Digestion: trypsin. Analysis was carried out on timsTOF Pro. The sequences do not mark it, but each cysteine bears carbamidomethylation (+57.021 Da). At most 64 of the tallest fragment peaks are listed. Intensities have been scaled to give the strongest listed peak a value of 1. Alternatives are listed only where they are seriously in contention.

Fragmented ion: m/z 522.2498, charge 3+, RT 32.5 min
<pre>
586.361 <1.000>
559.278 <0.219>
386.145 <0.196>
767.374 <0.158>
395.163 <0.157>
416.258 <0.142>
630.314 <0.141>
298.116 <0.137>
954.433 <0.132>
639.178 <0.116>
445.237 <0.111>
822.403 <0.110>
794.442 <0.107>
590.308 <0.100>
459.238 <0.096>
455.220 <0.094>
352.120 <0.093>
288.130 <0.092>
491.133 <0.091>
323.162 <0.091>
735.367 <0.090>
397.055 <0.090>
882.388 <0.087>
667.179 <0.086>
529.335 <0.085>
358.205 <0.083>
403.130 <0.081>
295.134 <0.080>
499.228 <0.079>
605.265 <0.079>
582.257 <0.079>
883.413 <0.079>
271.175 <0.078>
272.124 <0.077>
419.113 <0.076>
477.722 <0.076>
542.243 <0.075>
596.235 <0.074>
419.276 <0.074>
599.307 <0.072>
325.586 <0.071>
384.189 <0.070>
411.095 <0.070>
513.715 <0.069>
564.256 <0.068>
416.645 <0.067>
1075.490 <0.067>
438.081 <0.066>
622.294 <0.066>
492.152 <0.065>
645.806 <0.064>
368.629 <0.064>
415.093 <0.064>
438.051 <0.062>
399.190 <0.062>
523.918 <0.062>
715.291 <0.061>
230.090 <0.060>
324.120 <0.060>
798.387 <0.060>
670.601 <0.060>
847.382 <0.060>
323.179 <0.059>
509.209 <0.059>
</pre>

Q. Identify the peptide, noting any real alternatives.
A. {"PCQLLADHANSPNK": 0.99}

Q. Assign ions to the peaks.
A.
- a2, 230.090
- y3, 358.205
- y7 2+, 384.189
- b3, 386.145
- y4, 445.237
- b4, 499.228
- y5, 559.278
- y11 2+, 590.308
- y6, 630.314
- y7, 767.374

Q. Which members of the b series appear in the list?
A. b3 and b4.

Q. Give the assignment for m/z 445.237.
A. Ion y4 is the peak at m/z 445.237: the last 4 residues (SPNK), charge 1+.